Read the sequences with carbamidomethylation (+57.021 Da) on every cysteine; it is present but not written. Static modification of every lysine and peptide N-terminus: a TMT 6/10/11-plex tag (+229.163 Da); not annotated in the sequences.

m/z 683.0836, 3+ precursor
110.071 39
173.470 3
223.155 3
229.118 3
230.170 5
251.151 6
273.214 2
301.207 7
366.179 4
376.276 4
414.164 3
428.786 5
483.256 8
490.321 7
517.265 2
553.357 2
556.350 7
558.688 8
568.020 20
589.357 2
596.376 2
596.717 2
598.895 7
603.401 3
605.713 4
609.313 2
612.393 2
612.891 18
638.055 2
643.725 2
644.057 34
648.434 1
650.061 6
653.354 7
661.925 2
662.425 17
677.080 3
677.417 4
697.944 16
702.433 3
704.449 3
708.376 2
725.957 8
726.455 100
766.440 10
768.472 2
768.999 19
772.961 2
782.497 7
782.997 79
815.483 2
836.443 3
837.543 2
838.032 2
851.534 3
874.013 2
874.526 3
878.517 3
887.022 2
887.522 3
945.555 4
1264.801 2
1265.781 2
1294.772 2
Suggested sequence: APTKPTGIVAGLHLDV
Conf.: 0.99
Modifications: only the fixed ones
Error: +2.3 ppm
Intensity explained: 61%
Backbone bonds with an ion: 9 of 15
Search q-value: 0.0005
Source protein: Uncharacterized protein (CHLRE_01g002500v5, A0A2K3E4T1)
Location: 228-243
Measured neutral mass: 2046.229 Da
Fragment ions:
110.071 39 "H immonium"
173.470 3 "unknown"
223.155 3 "int. LH-CO"
229.118 3 "int. LD"
230.170 5 "intact tag"
251.151 6 "int. LH"
273.214 2 "a1"
301.207 7 "b1"
366.179 4 "int. HLD"
376.276 4 "unknown"
414.164 3 "unknown"
428.786 5 "b4^2"
483.256 8 "y4"
490.321 7 "unknown"
517.265 2 "unknown"
553.357 2 "unknown"
556.350 7 "b7^2"
558.688 8 "unknown"
568.020 20 "unknown"
589.357 2 "unknown"
596.376 2 "unknown"
596.717 2 "unknown"
598.895 7 "unknown"
603.401 3 "unknown"
605.713 4 "unknown"
609.313 2 "unknown"
612.393 2 "unknown"
612.891 18 "b8^2"
638.055 2 "unknown"
643.725 2 "unknown"
644.057 34 "unknown"
648.434 1 "unknown"
650.061 6 "unknown"
653.354 7 "unknown"
661.925 2 "unknown"
662.425 17 "b9^2"
677.080 3 "precursor-H2O^3"
677.417 4 "precursor-NH3^3"
697.944 16 "b10^2"
702.433 3 "unknown"
704.449 3 "unknown"
708.376 2 "unknown"
725.957 8 "unknown"
726.455 100 "b11^2"
766.440 10 "unknown"
768.472 2 "unknown"
768.999 19 "unknown"
772.961 2 "unknown"
782.497 7 "unknown"
782.997 79 "b12^2"
815.483 2 "unknown"
836.443 3 "unknown"
837.543 2 "unknown"
838.032 2 "unknown"
851.534 3 "b13^2"
874.013 2 "y15^2"
874.526 3 "unknown"
878.517 3 "unknown"
887.022 2 "unknown"
887.522 3 "unknown"
945.555 4 "unknown"
1264.801 2 "unknown"
1265.781 2 "unknown"
1294.772 2 "unknown"

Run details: organism=Chlamydomonas reinhardtii. Experimental condition: material: extracellular vesicles from culture medium. Proteolytic enzyme: trypsin. Fragmentation was carried out by HCD, with Orbitrap Fusion as the instrument.